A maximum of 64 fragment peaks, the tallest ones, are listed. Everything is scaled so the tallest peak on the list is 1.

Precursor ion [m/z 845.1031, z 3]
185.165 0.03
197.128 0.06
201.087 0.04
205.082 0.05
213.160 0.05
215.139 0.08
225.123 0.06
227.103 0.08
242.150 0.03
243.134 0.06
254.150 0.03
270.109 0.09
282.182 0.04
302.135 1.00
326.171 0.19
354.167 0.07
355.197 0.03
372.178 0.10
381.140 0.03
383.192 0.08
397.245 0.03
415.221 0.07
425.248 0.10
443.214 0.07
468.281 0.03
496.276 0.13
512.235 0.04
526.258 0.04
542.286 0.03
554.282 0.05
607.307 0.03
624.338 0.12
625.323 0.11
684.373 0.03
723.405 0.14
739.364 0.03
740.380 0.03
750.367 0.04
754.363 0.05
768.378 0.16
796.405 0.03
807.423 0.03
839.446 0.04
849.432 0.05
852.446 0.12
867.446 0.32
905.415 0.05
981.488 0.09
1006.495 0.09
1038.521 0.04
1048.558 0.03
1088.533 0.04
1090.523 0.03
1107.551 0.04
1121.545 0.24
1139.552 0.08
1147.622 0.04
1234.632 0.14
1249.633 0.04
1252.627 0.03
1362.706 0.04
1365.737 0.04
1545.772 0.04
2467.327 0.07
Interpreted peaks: 205.082: y2 +AD | 302.135: y3 +P | 415.221: y4 +I | 243.134: b2 +EI | 372.178: b3 +E | 443.214: b4 +A | 768.378: b7 +PEV | 867.446: b8 +V | 1249.633: b12 | 1362.706: b13 +L | 225.123: b2-H2O | 354.167: b3-H2O | 750.367: b7-H2O | 849.432: b8-H2O | 215.139: a2 | 740.380: a7 | 839.446: a8 | 197.128: VP internal | 201.087: EA internal | 227.103: PE internal | 242.150: LQ internal | 254.150: VPG internal | 270.109: PGD internal | 282.182: IPA internal | 326.171: PEV internal | 383.192: PGDI internal | 496.276: PGDIL internal | 624.338: PGDILQ internal
Peptide: EIEAPEVVPGDILQVEEGTIIPAD
ID confidence: 90%
Theoretical neutral mass: 2532.2847 Da
Precursor error: +1.1 ppm
Cleavages seen: 10 of 23
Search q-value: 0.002
Protein match: Plasma membrane ATPase (SMACR_02399, A0A8S8ZI81)
Residues: 192-215
Species: Sordaria macrospora
Specificity: one end was not made by the enzyme

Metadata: Species sampled: Sordaria macrospora. The sample: material: mycelium; medium: biomalt maize medium (BMM), liquid; time: 3 days growth; extract: anti-TagRFP-T pulldown, in-gel tryptic digest. Proteins were subjected to digestion with trypsin. Recorded on Q Exactive HF. These are deconvoluted peaks, so an ion of higher charge, the precursor included, can appear at its 1+ m/z.